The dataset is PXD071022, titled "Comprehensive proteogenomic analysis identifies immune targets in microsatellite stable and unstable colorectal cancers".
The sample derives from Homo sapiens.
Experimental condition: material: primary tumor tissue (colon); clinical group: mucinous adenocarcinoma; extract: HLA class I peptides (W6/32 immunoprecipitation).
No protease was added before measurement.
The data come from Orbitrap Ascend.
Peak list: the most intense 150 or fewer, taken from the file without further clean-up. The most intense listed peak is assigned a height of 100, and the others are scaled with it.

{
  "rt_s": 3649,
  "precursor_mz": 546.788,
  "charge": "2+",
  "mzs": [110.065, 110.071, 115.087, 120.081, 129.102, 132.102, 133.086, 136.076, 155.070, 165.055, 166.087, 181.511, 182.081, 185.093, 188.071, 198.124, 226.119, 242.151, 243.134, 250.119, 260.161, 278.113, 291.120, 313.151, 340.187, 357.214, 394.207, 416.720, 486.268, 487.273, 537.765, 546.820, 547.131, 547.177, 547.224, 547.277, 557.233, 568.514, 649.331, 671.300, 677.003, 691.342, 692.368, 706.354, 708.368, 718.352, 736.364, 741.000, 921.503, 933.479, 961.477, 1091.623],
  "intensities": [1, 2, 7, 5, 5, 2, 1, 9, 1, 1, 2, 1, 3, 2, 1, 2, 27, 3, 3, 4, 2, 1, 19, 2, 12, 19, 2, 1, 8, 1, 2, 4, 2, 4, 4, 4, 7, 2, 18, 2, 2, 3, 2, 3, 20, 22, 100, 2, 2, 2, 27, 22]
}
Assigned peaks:
132.102 y1
260.161 y2
357.214 y3
486.268 b4
649.331 b5
736.364 b6
961.477 b8
242.151 y2-H2O
243.134 y2-NH3
340.187 y3-NH3
718.352 b6-H2O
708.368 a6
933.479 a8
185.093 int. SP
198.124 int. PQ-CO
226.119 int. PQ
313.151 int. SPQ
136.076 Imm-Y
487.273 b4 M+1
Match: RSEIYSPQL [more likely than not, 70%] or RSIEYSPQL [less likely, 5%] or anything else [less likely, 25%]
Two adjacent residues could be the other way round.
Observed mass: 1091.561 Da